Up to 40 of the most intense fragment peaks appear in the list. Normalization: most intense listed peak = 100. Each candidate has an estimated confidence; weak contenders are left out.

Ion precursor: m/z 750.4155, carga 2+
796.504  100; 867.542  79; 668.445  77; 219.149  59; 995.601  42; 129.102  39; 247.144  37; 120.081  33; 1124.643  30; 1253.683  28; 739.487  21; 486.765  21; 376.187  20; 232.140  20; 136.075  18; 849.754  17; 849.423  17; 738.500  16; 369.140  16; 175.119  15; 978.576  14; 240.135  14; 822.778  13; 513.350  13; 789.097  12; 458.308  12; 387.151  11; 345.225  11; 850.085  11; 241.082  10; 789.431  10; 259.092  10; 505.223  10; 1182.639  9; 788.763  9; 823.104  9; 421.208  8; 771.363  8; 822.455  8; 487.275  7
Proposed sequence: FVEEQAGAPILLGR
Reliability: near certain
Modifications: none; Mass error: +1.4 ppm; Share of listed intensity explained: 71%; Cleavages seen: 11 of 13; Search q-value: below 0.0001; Protein match: Phosphate acetyltransferase (Amuc_1428, B2UKX7); Observed mass: 1498.816 Da; Residues the ladder does not order: F1-V2, P9-I10
Fragment annotation: 175.119 (y1), 232.140 (y2), 345.225 (y3), 458.308 (y4), 668.445 (y6), 739.487 (y7), 796.504 (y8), 867.542 (y9), 995.601 (y10), 1124.643 (y11), 1253.683 (y12), 247.144 (b2), 376.187 (b3), 978.576 (y10-17), 219.149 (a2), 241.082 (internal EE-18), 259.092 (internal EE), 369.140 (internal EEQ-18), 387.151 (internal EEQ), 120.081 (imm. F)

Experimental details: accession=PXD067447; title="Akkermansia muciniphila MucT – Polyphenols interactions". Sample species: Akkermansia muciniphila ATCC BAA-835. The sample: strain: MucT (ATCC BAA-835); material: cells; medium: basal medium; treatment: vehicle control; time: 21 h. Proteins were proteolysed with trypsin. Acquired on Orbitrap Exploris 480 with HCD.